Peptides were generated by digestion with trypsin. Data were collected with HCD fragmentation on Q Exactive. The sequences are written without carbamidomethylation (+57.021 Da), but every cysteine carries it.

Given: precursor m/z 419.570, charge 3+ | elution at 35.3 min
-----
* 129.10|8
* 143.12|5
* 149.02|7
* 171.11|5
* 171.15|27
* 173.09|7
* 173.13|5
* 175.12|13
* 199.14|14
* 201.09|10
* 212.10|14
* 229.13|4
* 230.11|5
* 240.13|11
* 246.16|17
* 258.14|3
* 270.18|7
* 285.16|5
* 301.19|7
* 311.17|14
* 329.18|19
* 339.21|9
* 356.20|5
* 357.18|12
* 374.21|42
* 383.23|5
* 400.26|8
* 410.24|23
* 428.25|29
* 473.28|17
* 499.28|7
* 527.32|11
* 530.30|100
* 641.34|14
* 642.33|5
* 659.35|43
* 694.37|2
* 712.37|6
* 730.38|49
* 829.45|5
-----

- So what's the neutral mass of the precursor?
  With 1.00728 as the proton mass, (m/z − 1.00728) × 3 = 1255.688 Da.

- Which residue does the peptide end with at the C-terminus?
  R, that is, arginine.

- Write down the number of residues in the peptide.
  A total of 13 residues.

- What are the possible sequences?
  VVASAVAEGVQAR [confident, 99%]

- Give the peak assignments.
  - 530.30: y5
- 730.38: y7
- 659.35: y6
- 374.21: y3
- 428.25: b5
- 171.15: a2
- 410.24: b5-H2O
- 329.18: VASA internal
- 246.16: y2
- 473.28: y4
- 199.14: b2
- 641.34: y6-H2O
- 212.10: ASA-H2O internal
- 175.12: y1
- 527.32: b6
- 240.13: VAS-H2O internal
- 201.09: AE internal
- 270.18: b3
- 173.09: AE-CO internal
- 712.37: y7-H2O
- 143.12: VA-CO internal
- 171.11: VA internal
- 230.11: ASA internal
- 285.16: GVQ internal
- 829.45: y8
- 229.13: y2-NH3
- 258.14: VAS internal